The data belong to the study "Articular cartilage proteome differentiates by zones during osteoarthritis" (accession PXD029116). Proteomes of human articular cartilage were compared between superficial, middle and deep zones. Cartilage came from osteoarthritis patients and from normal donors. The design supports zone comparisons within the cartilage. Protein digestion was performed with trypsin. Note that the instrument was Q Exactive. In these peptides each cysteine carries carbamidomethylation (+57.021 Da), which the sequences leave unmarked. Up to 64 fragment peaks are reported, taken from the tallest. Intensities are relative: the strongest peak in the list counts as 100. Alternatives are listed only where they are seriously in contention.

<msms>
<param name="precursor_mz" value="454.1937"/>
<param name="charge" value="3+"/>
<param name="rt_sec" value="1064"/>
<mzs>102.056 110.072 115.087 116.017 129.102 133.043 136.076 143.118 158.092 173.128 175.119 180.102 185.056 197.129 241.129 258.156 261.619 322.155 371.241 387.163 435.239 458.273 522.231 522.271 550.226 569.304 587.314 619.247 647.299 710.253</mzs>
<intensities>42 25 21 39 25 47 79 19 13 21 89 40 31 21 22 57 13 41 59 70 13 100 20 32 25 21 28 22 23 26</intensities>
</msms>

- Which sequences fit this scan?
  DDRYCESIM[Oxidation]R, probability 0.99

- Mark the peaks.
  102.056 [imm. E] | 133.043 [imm. C(cam)] | 136.076 [imm. Y] | 158.092 [y1-NH3] | 175.119 [y1] | 258.156 [y2-CH4SO] | 322.155 [y2] | 371.241 [y3-CH4SO] | 387.163 [b3] | 435.239 [y3] | 458.273 [y4-CH4SO] | 522.231 [a4] | 522.271 [y4] | 550.226 [b4] | 587.314 [y5-CH4SO] | 710.253 [b5]

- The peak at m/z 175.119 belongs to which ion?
  The peak at m/z 175.119 is assigned to y1, which represents the last residue (R), charge 1+.